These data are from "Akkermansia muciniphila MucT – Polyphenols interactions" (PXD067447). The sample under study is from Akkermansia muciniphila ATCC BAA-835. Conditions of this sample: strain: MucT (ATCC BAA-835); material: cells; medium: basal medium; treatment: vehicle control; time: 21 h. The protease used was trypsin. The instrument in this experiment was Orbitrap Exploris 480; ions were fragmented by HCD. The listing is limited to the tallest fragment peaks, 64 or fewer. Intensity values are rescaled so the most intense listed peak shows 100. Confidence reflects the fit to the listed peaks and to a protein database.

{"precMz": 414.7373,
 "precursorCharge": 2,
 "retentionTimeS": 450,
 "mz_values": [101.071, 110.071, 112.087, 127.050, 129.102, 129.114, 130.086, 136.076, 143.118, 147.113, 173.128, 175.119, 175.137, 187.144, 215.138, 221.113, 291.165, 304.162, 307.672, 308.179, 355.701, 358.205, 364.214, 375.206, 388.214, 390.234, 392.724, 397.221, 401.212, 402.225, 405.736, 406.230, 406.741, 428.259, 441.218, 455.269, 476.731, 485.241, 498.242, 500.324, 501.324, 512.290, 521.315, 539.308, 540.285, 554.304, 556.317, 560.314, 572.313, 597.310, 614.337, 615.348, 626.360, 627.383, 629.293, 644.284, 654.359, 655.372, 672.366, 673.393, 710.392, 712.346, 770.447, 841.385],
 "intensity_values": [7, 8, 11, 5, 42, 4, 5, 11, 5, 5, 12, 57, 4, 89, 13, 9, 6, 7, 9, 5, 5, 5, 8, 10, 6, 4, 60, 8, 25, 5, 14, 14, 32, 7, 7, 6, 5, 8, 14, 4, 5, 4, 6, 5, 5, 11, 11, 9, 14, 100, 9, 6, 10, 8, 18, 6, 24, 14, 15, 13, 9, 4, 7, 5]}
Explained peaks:
175.119  y1
304.162  y2
401.212  y3
614.337  y5
307.672  y5++
364.214  y6++
215.138  b2
428.259  b4
654.359  b6
539.308  y4-H2O
540.285  y4-NH3
597.310  y5-NH3
710.392  y6-NH3
355.701  y6-NH3++
187.144  a2
626.360  a6
405.736  parent-H2O++
406.230  parent-NH3++
112.087  R-NH3 immonium
129.114  R immonium
Peptide candidates:
1. TIGRPER (98%)
Molecular formula: C34H61N13O11; Calculated mass: 827.4613 Da; Precursor mass error: -1.6 ppm; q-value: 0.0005; From protein: Glycosyl hydrolase family 98 putative carbohydrate binding module (Amuc_1438, B2UKY7); Stretches of unproven order: G3-R4